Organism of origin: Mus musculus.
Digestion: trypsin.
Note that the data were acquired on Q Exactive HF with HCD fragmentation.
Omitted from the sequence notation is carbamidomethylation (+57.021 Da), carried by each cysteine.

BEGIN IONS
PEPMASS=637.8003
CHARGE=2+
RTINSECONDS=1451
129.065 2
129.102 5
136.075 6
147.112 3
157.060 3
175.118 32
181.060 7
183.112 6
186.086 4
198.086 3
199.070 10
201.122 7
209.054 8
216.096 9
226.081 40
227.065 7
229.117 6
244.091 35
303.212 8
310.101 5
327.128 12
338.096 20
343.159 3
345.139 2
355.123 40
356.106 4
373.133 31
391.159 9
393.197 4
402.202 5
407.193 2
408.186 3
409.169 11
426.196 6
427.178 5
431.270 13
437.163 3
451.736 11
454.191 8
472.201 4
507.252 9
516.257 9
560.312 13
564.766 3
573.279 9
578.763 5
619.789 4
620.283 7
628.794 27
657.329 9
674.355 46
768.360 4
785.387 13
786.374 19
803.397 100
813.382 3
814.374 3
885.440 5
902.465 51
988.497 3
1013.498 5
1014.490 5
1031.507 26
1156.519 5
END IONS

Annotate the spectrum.
* 175.118 = y1
* 201.122 = internal-EV-28
* 216.096 = a2
* 226.081 = b2-18
* 227.065 = b2-17
* 229.117 = internal-EV
* 244.091 = b2
* 303.212 = y2
* 343.159 = internal-NEV
* 345.139 = a3
* 355.123 = b3-18
* 356.106 = b3-17
* 373.133 = b3
* 393.197 = y6-18^2
* 402.202 = y6^2
* 431.270 = y3
* 451.736 = y7^2
* 454.191 = b4-18
* 472.201 = b4
* 507.252 = y8-18^2
* 516.257 = y8^2
* 560.312 = y4
* 564.766 = y9-17^2
* 573.279 = y9^2
* 628.794 = prec-18^2
* 657.329 = y5-17
* 674.355 = y5
* 785.387 = y6-18
* 786.374 = y6-17
* 803.397 = y6
* 885.440 = y7-17
* 902.465 = y7
* 1013.498 = y8-18
* 1031.507 = y8

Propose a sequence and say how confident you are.
ENEVENEQKR [secure, 99%]

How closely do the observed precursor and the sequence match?
Calculation gives m/z 637.8022, hence an error of -3.0 ppm.

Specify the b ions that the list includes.
b2, b3 and b4.

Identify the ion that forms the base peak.
Peak at m/z 803.397, assigned y6: the last 6 residues (ENEQKR), charge 1+.

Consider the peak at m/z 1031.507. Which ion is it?
Ion: y8. m/z: 1031.507. Corresponds to the last 8 residues (EVENEQKR), charge 1+.